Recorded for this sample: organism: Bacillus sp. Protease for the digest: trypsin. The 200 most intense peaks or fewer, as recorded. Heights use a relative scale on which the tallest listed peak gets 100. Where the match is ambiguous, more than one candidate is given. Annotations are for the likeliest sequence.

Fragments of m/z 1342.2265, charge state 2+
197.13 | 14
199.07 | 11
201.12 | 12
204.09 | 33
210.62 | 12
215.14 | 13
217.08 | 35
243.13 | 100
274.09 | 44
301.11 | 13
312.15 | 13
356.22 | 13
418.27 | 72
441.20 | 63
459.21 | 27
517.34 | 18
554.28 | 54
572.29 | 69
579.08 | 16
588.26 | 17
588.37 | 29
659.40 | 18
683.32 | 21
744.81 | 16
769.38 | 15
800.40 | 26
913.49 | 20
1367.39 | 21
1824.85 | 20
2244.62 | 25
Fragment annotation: 418.27 = y4+ | 517.34 = y5+ +V | 588.37 = y6+ +A | 659.40 = y7+ +A | 243.13 = b2+ +IE | 356.22 = b3+ +L | 572.29 = b5+ +SE | 913.49 = b8+ +IEV | 554.28 = b5-H2O+ | 215.14 = a2+ | 199.07 = internal SE-H2O | 201.12 = internal LS | 217.08 = internal SE
Candidates:
- IELSEIEVQLAQLSEVQDAAVTAVK [0.90]
Modified residues: none | Chemical formula: C117H199N29O42 | Bond coverage: 8 of 24 | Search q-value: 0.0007 | Measured neutral mass: 2682.438 Da